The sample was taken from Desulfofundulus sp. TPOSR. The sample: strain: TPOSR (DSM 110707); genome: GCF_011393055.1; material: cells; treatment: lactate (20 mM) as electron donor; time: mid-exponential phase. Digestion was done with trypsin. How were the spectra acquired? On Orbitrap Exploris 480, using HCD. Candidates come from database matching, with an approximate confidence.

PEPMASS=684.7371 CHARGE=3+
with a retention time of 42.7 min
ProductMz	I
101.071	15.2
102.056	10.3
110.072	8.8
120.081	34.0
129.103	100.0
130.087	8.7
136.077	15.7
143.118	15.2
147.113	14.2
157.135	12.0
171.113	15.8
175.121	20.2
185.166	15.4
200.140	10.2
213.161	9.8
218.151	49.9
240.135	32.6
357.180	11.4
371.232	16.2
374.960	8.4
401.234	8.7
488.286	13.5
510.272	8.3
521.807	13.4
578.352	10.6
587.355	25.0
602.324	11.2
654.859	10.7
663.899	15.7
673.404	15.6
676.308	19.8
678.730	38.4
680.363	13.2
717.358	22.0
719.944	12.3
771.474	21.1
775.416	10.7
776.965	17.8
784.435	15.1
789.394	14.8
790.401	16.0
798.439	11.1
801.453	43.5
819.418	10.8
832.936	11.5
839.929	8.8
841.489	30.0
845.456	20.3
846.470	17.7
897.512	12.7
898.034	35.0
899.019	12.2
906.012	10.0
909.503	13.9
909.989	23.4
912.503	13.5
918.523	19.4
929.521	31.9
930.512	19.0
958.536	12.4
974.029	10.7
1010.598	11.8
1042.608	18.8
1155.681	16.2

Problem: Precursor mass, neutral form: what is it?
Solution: The calculation (m/z − 1.00728) × 3 returns 2051.189 Da.

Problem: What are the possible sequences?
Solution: EKLENLAVLLQGALRADAK
How sure: confident

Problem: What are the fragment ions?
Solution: y1 = 147.11, y2 = 218.15, y6 = 673.40, y8 = 801.45, y8²⁺ = 401.23, y9 = 929.52, y10 = 1042.61, y10²⁺ = 521.81, y11 = 1155.68, y11²⁺ = 578.35, y14²⁺ = 719.94, y15²⁺ = 776.97, y16²⁺ = 841.49, y17²⁺ = 898.03, b3 = 371.23, b7 = 798.44, b8 = 897.51, b9 = 1010.60, y1-H2O = 129.10, y1-NH3 = 130.09, y2-H2O = 200.14, y8-NH3 = 784.44, y9-NH3 = 912.50, b2-H2O = 240.14, b17-NH3²⁺ = 909.50, a1 = 102.06, prec-H2O³⁺ = 678.73, int(AV-CO) = 143.12, int(AV) = 171.11, int(VL-CO) = 185.17, int(VL) = 213.16, int(LEN) = 357.18, imm Q = 101.07